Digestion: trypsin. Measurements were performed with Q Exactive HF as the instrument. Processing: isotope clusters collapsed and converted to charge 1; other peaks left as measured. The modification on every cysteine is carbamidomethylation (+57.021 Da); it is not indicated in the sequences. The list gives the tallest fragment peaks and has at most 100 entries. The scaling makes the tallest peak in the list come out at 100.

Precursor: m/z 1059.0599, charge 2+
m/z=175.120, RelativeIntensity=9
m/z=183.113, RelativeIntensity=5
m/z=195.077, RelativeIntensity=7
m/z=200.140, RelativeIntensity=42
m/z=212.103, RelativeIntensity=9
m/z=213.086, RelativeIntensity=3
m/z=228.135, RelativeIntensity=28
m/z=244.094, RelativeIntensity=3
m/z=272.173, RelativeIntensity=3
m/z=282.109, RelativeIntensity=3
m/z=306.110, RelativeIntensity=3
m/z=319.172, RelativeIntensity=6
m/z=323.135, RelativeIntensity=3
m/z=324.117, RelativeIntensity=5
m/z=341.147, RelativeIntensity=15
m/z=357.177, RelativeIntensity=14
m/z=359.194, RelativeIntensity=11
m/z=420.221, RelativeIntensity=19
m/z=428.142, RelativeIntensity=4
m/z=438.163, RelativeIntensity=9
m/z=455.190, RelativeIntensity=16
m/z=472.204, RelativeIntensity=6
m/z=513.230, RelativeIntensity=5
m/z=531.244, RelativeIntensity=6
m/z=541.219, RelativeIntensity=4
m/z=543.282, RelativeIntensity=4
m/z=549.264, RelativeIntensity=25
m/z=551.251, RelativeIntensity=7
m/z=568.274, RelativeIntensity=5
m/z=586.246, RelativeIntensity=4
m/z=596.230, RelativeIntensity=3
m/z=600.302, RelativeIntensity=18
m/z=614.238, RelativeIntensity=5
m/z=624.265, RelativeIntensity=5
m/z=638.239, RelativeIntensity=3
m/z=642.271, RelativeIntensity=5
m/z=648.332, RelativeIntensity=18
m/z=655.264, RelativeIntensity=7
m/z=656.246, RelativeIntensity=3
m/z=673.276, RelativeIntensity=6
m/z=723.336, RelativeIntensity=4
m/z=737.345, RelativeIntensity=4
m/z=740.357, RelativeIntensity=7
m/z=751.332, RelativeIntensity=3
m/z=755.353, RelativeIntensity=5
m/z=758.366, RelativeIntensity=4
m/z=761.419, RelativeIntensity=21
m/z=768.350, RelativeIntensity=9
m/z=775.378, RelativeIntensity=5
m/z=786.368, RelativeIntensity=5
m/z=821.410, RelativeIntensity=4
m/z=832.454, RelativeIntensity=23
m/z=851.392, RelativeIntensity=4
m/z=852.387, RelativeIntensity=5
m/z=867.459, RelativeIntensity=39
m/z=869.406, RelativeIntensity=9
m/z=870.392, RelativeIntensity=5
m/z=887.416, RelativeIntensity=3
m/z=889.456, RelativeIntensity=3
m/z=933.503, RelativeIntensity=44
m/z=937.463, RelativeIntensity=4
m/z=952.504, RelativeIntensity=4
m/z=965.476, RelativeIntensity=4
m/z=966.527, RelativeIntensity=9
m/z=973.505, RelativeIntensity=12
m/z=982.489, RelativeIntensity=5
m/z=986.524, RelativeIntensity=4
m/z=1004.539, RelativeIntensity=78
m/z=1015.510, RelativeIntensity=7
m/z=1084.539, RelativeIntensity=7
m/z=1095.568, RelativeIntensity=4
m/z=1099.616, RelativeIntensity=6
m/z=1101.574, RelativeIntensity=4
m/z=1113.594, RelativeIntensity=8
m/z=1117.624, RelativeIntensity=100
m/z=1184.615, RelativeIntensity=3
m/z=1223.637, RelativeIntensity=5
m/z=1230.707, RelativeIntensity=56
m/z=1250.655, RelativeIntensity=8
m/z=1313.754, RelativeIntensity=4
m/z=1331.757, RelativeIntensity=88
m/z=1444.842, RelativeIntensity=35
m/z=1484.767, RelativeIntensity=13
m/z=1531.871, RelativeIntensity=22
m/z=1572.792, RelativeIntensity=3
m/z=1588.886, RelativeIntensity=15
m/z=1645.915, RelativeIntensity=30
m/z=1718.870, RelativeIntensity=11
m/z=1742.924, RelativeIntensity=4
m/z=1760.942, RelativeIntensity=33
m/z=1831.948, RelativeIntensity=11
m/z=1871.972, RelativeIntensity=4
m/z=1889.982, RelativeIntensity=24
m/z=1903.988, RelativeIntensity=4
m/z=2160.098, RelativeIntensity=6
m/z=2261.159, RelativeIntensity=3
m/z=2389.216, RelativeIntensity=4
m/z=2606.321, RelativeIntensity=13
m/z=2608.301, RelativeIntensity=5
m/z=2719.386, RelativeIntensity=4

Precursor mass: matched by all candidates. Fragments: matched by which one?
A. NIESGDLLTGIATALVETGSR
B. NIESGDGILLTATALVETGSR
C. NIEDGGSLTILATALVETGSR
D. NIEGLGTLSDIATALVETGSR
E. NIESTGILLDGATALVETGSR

Option C. b and y ions matched: 16 for A, 19 for B, 26 for C, 16 for D and 15 for E.

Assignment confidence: 0.99
Annotated peaks: y1 (175.120); y3 (319.172); y4 (420.221); y5 (549.264); y6 (648.332); y7 (761.419); y8 (832.454); y9 (933.503); y10 (1004.539); y11 (1117.624); y12 (1230.707); y13 (1331.757); y14 (1444.842); y15 (1531.871); y16 (1588.886); y17 (1645.915); y18 (1760.942); y19 (1889.982); b2 (228.135); b3 (357.177); b4 (472.204); b6 (586.246); b7 (673.276); b8 (786.368); b9 (887.416); b12 (1184.615); y10-H2O (986.524); y11-H2O (1099.616); y13-H2O (1313.754); y18-H2O (1742.924); y19-H2O (1871.972); b7-H2O (655.264); b7-NH3 (656.246); b8-H2O (768.350); b9-H2O (869.406); b9-NH3 (870.392); b10-H2O (982.489); b11-H2O (1095.568); a2 (200.140); a8 (758.366); GSLT internal (359.194)